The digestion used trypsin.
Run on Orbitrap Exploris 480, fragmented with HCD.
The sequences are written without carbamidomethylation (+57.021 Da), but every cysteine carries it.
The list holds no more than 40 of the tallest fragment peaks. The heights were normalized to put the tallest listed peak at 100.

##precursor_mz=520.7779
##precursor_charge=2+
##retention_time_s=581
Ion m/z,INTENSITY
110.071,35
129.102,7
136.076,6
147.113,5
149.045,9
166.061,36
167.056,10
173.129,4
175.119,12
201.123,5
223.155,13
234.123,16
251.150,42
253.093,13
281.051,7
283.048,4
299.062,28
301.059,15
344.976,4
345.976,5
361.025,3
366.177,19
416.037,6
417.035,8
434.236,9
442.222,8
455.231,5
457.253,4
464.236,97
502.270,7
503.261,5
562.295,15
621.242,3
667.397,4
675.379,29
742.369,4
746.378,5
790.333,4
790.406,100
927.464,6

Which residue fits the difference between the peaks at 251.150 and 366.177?
Observed difference: 115.027. Matching residue: aspartate (D). Residue mass: 115.027.

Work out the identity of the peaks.
- 175.119: y1
- 434.236: y4
- 562.295: y5
- 675.379: y6
- 790.406: y7
- 927.464: y8
- 464.236: y8²⁺
- 251.150: b2
- 366.177: b3
- 455.231: y8-H2O²⁺
- 223.155: a2
- 253.093: internal HD
- 110.071: immonium H

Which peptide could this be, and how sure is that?
IHDIQGTTR
Estimated confidence: 0.99

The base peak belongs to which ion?
The ion y7 accounts for m/z 790.406: the last 7 residues (DIQGTTR), charge 1+.

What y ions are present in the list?
y1, y4, y5, y6, y7 and y8.